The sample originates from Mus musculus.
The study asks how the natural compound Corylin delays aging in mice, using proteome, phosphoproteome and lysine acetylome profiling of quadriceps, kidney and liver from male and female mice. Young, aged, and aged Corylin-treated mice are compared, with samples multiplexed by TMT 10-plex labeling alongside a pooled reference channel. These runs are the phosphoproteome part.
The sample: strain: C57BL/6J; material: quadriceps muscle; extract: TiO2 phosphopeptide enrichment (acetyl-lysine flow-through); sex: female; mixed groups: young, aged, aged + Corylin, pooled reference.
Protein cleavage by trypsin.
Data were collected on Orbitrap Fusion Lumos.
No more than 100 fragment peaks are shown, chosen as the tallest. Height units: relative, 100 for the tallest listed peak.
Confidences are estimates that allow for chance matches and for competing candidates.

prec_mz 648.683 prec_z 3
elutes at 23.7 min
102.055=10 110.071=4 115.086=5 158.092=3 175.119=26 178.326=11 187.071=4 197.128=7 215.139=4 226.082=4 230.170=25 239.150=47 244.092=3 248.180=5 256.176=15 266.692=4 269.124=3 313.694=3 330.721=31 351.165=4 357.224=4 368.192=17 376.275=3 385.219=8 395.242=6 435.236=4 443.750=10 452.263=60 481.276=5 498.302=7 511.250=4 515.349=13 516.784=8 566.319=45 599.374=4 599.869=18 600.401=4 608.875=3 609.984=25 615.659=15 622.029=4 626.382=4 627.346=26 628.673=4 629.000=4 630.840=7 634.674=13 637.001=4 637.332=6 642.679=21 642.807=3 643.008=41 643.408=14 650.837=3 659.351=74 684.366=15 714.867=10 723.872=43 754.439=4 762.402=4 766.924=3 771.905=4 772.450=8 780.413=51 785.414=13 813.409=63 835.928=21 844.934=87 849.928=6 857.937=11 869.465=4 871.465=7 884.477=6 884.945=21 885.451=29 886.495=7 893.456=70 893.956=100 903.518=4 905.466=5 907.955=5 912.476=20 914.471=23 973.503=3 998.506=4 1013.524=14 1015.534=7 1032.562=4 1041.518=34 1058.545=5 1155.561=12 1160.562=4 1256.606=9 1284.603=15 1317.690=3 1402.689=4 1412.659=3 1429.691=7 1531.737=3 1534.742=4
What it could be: {"VRELEGEVENEQK[TMT6plex]R": "99%"}
Modified residues: a TMT 6/10/11-plex tag on K13 | Theoretical neutral mass: 1943.0275 Da | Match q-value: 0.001 | Neutral mass: 1943.027 Da | Order not fixed by the main ion series: none
Annotated peaks: 175.119: y1 +R, 266.692: y2^2 +K[TMT6plex], 330.721: y3^2 +Q, 395.242: y4^2 +E, 903.518: y5 +N, 452.263: y5^2, 1032.562: y6 +E, 516.784: y6^2, 566.319: y7^2 +V, 630.840: y8^2 +E, 1317.690: y9 +G, 659.351: y9^2, 723.872: y10^2 +E, 780.413: y11^2 +L, 844.934: y12^2 +E, 615.659: y13^3 +R, 256.176: b2 +VR, 385.219: b3 +E, 498.302: b4 +L, 627.346: b5 +E, 684.366: b6 +G, 813.409: b7 +E, 912.476: b8 +V, 1041.518: b9 +E, 1155.561: b10 +N, 1284.603: b11 +E, 642.807: b11^2, 1412.659: b12 +Q, 158.092: y1-NH3, 515.349: y2-NH3, 643.408: y3-NH3, 772.450: y4-NH3, 886.495: y5-NH3, 443.750: y5-NH3^2, 1015.534: y6-NH3, 650.837: y9-NH3^2, 714.867: y10-H2O^2, 771.905: y11-NH3^2, 835.928: y12-H2O^2, 914.471: y13-NH3^2, 239.150: b2-NH3, 368.192: b3-NH3, 481.276: b4-NH3, 357.224: a3, 785.414: a7, 884.477: a8, 1013.524: a9, 1256.606: a11, 642.679: precursor-H2O^3, 643.008: precursor-NH3^3, 187.071: internal EG, 226.082: internal EN-H2O, 244.092: internal EN, 102.055: Imm-E, 230.170: tag ion